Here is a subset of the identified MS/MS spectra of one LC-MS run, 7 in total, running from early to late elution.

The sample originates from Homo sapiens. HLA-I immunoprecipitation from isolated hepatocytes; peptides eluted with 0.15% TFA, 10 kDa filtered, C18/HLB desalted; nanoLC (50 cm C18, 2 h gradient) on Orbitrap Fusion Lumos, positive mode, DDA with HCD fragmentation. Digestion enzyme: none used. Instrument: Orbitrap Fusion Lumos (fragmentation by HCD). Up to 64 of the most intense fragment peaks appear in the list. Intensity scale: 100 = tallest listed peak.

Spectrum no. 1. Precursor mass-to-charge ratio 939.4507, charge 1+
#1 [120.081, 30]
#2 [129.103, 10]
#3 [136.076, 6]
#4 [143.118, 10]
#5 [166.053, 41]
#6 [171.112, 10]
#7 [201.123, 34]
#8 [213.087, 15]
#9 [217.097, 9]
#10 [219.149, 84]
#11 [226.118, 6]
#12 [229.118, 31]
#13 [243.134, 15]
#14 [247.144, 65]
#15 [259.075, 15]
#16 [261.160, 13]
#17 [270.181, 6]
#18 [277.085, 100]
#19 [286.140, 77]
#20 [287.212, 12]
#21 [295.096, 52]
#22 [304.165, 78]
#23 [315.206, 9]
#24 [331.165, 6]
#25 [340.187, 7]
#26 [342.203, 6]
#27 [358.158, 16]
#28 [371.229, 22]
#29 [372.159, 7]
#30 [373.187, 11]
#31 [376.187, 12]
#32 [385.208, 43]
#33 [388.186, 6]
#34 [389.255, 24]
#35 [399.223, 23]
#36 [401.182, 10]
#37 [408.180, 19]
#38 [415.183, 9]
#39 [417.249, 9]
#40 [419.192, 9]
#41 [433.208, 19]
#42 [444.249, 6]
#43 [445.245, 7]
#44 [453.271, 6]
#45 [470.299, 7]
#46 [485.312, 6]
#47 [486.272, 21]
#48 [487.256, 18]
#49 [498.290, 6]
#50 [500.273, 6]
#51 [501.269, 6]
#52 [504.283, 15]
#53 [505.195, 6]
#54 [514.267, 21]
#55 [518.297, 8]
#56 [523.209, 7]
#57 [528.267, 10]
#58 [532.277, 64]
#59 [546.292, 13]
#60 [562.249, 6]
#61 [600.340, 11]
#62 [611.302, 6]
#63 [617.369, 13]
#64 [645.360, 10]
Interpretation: FVGLDIEM(ox) (99%)
Explained peaks: 120.081 imm F; 166.053 y1+; 219.149 a2+; 247.144 b2+; 270.181 internal VGL; 277.085 y2-H2O+; 286.140 internal GLD; 295.096 y2+; 304.165 b3+; 342.203 internal LDI; 358.158 internal DIE; 385.208 internal VGLD; 389.255 a4+; 399.223 internal GLDI; 408.180 y3+; 417.249 b4+; 504.283 a5+; 505.195 y4-H2O+; 514.267 b5-H2O+; 523.209 y4+; 532.277 b5+; 617.369 a6+; 645.360 b6+

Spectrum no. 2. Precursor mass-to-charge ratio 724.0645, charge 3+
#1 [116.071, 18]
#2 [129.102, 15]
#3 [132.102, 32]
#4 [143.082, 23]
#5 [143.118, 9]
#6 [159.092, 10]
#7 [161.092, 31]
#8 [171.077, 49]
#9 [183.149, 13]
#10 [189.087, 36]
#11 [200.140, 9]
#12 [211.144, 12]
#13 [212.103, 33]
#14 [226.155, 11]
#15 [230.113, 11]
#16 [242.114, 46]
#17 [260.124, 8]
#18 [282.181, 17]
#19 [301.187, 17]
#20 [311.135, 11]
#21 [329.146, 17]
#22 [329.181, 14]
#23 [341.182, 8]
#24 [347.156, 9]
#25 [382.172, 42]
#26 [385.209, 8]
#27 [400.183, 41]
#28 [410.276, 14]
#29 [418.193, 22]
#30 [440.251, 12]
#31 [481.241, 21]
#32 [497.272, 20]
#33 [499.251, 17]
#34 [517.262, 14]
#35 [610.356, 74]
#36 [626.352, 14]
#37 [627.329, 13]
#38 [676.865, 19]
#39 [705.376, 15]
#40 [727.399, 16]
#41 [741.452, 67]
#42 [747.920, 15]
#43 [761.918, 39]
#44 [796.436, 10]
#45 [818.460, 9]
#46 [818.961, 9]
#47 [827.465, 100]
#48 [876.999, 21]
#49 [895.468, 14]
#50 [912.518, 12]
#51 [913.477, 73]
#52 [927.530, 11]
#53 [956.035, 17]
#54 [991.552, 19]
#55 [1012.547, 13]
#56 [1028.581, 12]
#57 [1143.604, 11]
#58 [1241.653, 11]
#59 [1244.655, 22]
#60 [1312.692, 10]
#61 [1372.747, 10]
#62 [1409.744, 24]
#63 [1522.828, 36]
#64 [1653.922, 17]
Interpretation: STASAVPLAKTDTWPKDVGIL (99%)
Explained peaks: 132.102 y1+; 159.092 imm W; 161.092 a2+; 171.077 b2-H2O+; 183.149 internal PL-CO; 189.087 b2+; 200.140 internal AK; 211.144 internal PL; 212.103 internal ASA-H2O; 226.155 internal PK; 230.113 internal ASA; 242.114 b3-H2O+; 260.124 b3+; 282.181 internal PLA; 301.187 internal AKT; 329.146 b4-H2O+; 329.181 internal ASAV; 341.182 internal PKD; 347.156 b4+; 385.209 internal DVGI; 400.183 b5-H2O+; 410.276 internal PLAK; 418.193 b5+; 440.251 internal PKDV; 497.272 internal PKDVG; 499.251 b6-H2O+; 517.262 b6+; 610.356 internal PKDVGI; 626.352 internal PLAKTD; 727.399 b8+; 741.452 y7+; 818.460 y15-H2O++; 818.961 y15-H2O++ isotope; 827.465 y15++; 876.999 y16++; 912.518 y17++; 927.530 y8+; 956.035 y18++; 991.552 y19++; 1028.581 y9+; 1143.604 y10+; 1244.655 y11+; 1372.747 y12+; 1653.922 y15+

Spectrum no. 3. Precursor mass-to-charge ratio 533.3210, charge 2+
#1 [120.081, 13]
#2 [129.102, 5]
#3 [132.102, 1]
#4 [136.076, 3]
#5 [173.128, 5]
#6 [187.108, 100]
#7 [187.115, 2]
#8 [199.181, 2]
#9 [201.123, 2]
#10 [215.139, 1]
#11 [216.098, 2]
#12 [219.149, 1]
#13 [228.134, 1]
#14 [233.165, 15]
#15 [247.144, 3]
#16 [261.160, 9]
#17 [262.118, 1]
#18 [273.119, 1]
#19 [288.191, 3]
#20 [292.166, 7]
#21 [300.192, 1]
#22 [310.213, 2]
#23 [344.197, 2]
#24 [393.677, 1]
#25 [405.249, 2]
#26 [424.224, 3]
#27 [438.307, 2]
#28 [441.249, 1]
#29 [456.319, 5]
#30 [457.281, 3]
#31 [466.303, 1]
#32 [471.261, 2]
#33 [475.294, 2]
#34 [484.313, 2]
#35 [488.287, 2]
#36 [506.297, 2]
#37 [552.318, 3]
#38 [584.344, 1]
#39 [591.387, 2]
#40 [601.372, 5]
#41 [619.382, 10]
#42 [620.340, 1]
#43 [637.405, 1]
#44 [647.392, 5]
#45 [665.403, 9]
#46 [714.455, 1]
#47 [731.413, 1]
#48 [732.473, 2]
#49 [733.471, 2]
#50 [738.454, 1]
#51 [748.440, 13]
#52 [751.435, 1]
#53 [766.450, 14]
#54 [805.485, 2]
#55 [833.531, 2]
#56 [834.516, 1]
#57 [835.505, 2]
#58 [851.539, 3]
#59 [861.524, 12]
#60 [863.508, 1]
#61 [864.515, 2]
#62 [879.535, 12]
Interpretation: FLYKITIPA (99%)
Explained peaks: 120.081 imm F; 136.076 imm Y; 187.108 y2+; 215.139 internal IT; 233.165 a2+; 261.160 b2+; 292.166 internal YK; 300.192 y3+; 405.249 internal LYK; 424.224 b3+; 456.319 internal KITI; 506.297 internal YKIT; 552.318 b4+; 637.405 a5+; 647.392 b5-H2O+; 665.403 b5+; 738.454 a6+; 748.440 b6-H2O+; 766.450 b6+; 805.485 y7+; 851.539 a7+; 861.524 b7-H2O+; 879.535 b7+

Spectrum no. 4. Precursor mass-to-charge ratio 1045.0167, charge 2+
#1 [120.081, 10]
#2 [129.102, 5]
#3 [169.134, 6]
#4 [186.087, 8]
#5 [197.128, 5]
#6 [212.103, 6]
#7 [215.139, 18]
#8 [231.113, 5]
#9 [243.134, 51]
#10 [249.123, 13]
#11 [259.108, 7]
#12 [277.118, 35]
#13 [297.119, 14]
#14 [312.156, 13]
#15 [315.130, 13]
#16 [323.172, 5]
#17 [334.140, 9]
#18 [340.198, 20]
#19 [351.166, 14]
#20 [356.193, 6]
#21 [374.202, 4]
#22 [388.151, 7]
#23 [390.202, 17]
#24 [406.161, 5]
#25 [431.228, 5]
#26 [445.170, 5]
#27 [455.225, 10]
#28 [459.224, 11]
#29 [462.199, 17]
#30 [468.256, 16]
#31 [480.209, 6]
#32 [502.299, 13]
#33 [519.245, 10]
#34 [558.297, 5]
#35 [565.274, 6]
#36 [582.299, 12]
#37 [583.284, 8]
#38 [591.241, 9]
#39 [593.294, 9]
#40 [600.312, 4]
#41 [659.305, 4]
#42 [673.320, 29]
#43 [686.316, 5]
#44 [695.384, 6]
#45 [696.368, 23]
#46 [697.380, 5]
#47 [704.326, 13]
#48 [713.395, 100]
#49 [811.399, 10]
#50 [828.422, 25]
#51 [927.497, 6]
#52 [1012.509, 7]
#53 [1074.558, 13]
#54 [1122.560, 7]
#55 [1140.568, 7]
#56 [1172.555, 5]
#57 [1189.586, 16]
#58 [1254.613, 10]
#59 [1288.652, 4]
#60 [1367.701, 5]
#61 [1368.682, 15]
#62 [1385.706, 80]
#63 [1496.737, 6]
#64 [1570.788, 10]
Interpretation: IEFEGQPVDFVDPNKQNL (99%)
Explained peaks: 120.081 imm F; 169.134 internal PV-CO; 186.087 internal GQ; 197.128 internal PV; 212.103 internal PN; 215.139 a2+; 243.134 b2+; 249.123 internal EF-CO; 259.108 internal EF-H2O; 277.118 internal EF; 297.119 internal EGQ-H2O; 312.156 internal PVD; 315.130 internal EGQ; 334.140 internal FEG; 340.198 internal PNK; 356.193 y3-H2O+; 374.202 y3+; 388.151 internal EFE-H2O; 390.202 b3+; 406.161 internal EFE; 455.225 internal DPNK; 459.224 internal PVDF; 462.199 internal FEGQ; 468.256 internal PNKQ; 502.299 y4+; 519.245 b4+; 558.297 internal PVDFV; 582.299 internal PNKQN; 673.320 internal PVDFVD; 686.316 b6-H2O+; 696.368 y6-NH3+; 704.326 b6+; 713.395 y6+; 811.399 y7-NH3+; 828.422 y7+; 927.497 y8+; 1074.558 y9+; 1172.555 y10-NH3+; 1189.586 y10+; 1288.652 y11+; 1367.701 y12-H2O+; 1368.682 y12-NH3+; 1385.706 y12+; 1496.737 y13-NH3+; 1570.788 y14+

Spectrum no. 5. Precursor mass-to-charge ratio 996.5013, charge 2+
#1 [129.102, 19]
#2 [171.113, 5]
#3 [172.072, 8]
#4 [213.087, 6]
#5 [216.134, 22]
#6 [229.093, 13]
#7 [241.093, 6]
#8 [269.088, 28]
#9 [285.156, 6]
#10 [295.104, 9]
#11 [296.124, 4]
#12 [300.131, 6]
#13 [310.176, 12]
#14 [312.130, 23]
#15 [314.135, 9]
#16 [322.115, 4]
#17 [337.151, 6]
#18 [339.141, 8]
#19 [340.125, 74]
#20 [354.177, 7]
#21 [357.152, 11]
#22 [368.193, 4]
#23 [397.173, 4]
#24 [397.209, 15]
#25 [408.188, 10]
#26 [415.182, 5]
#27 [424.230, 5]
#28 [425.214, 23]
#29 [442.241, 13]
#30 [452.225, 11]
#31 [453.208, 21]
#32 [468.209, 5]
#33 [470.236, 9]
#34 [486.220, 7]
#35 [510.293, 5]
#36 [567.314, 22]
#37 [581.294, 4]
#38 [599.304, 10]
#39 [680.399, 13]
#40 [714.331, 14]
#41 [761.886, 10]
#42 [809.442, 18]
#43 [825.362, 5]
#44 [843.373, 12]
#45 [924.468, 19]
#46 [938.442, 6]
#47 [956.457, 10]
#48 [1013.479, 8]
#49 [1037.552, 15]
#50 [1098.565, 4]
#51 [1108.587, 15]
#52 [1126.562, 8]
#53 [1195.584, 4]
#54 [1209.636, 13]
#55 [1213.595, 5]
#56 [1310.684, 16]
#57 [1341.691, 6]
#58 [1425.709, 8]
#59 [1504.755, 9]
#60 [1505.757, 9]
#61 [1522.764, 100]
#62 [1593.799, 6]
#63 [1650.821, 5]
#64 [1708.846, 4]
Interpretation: IGNGGAPDTTALDELGLSKY (99%)
Explained peaks: 171.113 b2+; 172.072 internal GN; 213.087 internal PD; 216.134 internal SK; 229.093 internal GNG; 285.156 b3+; 296.124 internal PDT-H2O; 300.131 internal NGGA; 310.176 y2+; 314.135 internal PDT; 397.209 y3+; 415.182 internal PDTT; 442.241 a6+; 452.225 b6-H2O+; 453.208 b6-NH3+; 470.236 b6+; 486.220 internal PDTTA; 510.293 y4+; 567.314 y5+; 599.304 internal PDTTAL; 680.399 y6+; 761.886 y14++; 809.442 y7+; 924.468 y8+; 1037.552 y9+; 1108.587 y10+; 1209.636 y11+; 1310.684 y12+; 1504.755 y14-H2O+; 1505.757 y14-H2O+ isotope; 1522.764 y14+; 1593.799 y15+; 1650.821 y16+

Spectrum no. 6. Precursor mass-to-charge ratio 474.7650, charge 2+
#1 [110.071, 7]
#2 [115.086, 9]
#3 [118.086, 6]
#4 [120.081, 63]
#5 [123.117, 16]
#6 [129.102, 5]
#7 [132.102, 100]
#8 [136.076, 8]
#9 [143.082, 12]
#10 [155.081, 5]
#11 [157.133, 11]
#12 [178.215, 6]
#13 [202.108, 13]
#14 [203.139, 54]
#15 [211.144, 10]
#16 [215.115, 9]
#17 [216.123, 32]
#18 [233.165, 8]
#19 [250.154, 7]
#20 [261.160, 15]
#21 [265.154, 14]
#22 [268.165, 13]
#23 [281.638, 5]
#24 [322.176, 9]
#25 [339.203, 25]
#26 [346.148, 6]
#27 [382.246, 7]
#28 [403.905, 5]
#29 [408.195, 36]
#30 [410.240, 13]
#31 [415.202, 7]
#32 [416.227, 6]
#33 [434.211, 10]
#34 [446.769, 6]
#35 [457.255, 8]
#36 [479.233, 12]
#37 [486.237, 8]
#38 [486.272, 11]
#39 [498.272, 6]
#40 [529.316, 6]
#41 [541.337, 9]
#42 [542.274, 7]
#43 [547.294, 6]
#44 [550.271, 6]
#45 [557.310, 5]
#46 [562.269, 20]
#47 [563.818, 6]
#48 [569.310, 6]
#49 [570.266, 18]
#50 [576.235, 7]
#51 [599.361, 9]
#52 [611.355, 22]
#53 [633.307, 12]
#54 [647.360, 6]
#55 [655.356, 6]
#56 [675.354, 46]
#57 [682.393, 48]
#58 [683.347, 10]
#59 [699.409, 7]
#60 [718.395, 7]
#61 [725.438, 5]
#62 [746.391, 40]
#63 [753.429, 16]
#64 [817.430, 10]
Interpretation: FLM(ox)PGLAAL (99%)
Explained peaks: 115.086 internal AA-CO; 120.081 imm F; 132.102 y1+; 143.082 internal AA; 155.081 internal PG; 203.139 y2+; 233.165 a2+; 261.160 b2+; 268.165 internal PGL; 339.203 internal PGLA; 408.195 b3+; 410.240 internal PGLAA; 415.202 internal LM(ox)PG; 498.272 b5-CH4SO+; 541.337 y6+; 562.269 b5+; 611.355 b6-CH4SO+; 647.360 a6+; 675.354 b6+; 682.393 b7-CH4SO+; 718.395 a7+; 746.391 b7+; 753.429 b8-CH4SO+; 817.430 b8+

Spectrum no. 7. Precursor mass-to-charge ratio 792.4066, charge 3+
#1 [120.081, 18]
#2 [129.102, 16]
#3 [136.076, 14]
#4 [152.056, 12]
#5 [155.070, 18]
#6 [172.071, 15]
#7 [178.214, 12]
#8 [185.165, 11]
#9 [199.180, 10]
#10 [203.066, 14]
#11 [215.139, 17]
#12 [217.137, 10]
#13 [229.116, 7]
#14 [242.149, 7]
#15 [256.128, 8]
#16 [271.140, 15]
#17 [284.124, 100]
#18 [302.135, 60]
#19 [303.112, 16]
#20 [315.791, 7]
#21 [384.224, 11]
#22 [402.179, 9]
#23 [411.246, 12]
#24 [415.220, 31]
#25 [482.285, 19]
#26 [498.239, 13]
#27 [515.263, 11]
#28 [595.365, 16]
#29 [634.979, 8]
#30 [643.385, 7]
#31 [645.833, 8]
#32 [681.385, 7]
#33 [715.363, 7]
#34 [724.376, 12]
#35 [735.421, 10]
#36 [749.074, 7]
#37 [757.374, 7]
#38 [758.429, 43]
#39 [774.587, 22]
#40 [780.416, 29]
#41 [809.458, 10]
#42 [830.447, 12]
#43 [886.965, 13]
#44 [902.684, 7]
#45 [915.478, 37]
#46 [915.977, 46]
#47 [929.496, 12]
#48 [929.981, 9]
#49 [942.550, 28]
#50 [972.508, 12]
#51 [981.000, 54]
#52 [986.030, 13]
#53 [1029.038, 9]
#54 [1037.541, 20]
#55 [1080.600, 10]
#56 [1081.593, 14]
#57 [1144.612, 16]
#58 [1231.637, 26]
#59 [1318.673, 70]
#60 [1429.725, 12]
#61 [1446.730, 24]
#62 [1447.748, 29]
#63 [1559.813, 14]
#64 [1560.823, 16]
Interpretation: DSVIMGNVLQSSSDAIYLARHV (99%)
Explained peaks: 136.076 imm Y; 172.071 internal GN; 203.066 b2+; 242.149 internal LQ; 271.140 internal GNV; 284.124 b3-H2O+; 302.135 b3+; 303.112 internal MGN; 384.224 internal GNVL; 402.179 internal MGNV; 411.246 y3+; 415.220 b4+; 482.285 y4+; 595.365 y5+; 715.363 y13-NH3++; 758.429 y6+; 780.416 y14++; 886.965 y16++; 915.478 y17++; 915.977 y17++ isotope; 942.550 y8+; 981.000 y18++; 1037.541 y19++; 1144.612 y10+; 1231.637 y11+; 1318.673 y12+; 1446.730 y13+; 1559.813 y14+; 1560.823 y14+ isotope